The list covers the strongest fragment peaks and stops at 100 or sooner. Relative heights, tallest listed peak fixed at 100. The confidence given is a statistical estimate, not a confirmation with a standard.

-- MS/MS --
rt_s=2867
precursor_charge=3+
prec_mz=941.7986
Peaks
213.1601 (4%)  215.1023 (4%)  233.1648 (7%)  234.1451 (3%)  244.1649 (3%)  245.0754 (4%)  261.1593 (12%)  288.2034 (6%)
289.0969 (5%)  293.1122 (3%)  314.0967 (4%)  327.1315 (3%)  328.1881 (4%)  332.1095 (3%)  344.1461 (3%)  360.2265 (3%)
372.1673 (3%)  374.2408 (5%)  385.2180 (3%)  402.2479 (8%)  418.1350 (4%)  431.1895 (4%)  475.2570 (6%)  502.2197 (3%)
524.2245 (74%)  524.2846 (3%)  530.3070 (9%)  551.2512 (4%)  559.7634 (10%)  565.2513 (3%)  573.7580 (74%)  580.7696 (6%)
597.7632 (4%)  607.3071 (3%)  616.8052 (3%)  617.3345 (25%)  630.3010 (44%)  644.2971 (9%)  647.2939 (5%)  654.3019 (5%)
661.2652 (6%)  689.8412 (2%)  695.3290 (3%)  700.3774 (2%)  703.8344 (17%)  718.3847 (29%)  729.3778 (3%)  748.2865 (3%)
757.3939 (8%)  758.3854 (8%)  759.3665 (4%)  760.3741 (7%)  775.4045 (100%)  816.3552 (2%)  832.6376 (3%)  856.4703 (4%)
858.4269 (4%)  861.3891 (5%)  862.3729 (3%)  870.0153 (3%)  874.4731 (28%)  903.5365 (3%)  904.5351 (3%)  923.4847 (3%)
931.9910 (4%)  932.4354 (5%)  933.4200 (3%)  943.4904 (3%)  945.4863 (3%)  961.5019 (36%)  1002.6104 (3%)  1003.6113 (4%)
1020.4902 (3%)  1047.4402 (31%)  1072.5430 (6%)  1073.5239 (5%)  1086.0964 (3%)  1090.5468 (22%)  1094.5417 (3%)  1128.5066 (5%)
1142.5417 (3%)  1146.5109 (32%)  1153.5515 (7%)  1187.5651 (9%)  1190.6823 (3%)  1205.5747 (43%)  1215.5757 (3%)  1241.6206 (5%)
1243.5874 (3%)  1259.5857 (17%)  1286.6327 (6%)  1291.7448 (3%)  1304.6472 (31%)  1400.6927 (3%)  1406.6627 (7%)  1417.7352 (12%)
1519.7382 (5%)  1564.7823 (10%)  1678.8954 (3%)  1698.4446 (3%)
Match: [Carbamidomethyl]-AC[Carbamidomethyl]EKDSLADVIFLVDESVGTSQNLR [70%]
Neutral mass: 2822.374 Da
Interpreted peaks:
mz,ion
213.1601,int VI
215.1023,int DV
233.1648,int IF-CO
245.0754,int DE
261.1593,int IF
288.2034,y2
289.0969,b2
314.0967,int DES-H2O
328.1881,int DVI
332.1095,int DES
344.1461,int VDE
360.2265,int VIF
374.2408,int IFL
385.2180,y3-NH3
402.2479,y3
418.1350,b3
431.1895,b7++
475.2570,int DVIF
524.2245,b9++
530.3070,y4
565.2513,b10-NH3++
573.7580,b10++
617.3345,y5
630.3010,b11++
661.2652,b5
695.3290,b12-NH3++
700.3774,y6-H2O
703.8344,b12++
718.3847,y6
748.2865,b6
757.3939,y7-H2O
758.3854,y7-NH3
760.3741,b13++
775.4045,y7
856.4703,y8-H2O
858.4269,b15-H2O++
861.3891,b7
874.4731,y8
943.4904,y9-H2O
961.5019,y9
1047.4402,b9
1072.5430,y10-H2O
1073.5239,y10-NH3
1090.5468,y10
1128.5066,b10-H2O
1146.5109,b10
1187.5651,y11-H2O
1205.5747,y11
1259.5857,b11
1286.6327,y12-H2O
1304.6472,y12
1400.6927,y13-NH3
1406.6627,b12
1417.7352,y13
1519.7382,b13
1564.7823,y14

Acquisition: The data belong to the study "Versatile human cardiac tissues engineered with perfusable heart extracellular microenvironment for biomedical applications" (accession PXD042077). Organism(s): Sus scrofa domesticus. Digestion protease: trypsin. The instrument was Q Exactive HF, and the fragmentation method was HCD.